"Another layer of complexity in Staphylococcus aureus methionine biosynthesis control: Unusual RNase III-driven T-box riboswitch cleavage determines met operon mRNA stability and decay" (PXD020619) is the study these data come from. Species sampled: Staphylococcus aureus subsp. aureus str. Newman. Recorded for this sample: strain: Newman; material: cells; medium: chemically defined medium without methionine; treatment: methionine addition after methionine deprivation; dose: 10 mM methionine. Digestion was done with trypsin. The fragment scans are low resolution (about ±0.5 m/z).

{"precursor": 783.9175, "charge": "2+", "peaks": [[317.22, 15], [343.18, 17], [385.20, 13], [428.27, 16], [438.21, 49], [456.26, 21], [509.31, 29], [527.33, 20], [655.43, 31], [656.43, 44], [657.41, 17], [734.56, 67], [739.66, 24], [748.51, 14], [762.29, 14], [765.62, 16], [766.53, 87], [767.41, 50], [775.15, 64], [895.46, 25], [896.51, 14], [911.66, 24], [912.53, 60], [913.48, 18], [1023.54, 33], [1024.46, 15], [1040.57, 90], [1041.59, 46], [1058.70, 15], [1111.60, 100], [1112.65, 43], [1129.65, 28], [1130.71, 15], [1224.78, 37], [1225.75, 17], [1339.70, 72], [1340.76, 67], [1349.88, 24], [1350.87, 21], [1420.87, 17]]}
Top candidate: VKDLAQQQFAGYAK, secure
Formula: C71H111N19O21
Calculated monoisotopic mass: 1565.8202 Da
Bond coverage: 11 of 13
Neutral mass: 1565.820 Da
Assignments: 438.21 = y4 | 656.43 = y6 | 912.53 = y8 | 1040.57 = y9 | 1111.60 = y10 | 1224.78 = y11 | 1339.70 = y12 | 734.56 = y13^2+ | 343.18 = b3 | 456.26 = b4 | 527.33 = b5 | 655.43 = b6 | 911.66 = b8 | 1058.70 = b9 | 1129.65 = b10 | 1349.88 = b12 | 1420.87 = b13 | 895.46 = y8-17 | 1023.54 = y9-17 | 765.62 = b7-18 | 428.27 = a4 | 509.31 = y5 or b5-18 | 775.15 = precursor-18^2+ | 657.41 = y6 isotope | 896.51 = y8-17 isotope | 913.48 = y8 isotope | 1024.46 = y9-17 isotope | 1041.59 = y9 isotope | 1112.65 = y10 isotope | 1130.71 = b10 isotope | 1225.75 = y11 isotope | 1340.76 = y12 isotope | 1350.87 = b12 isotope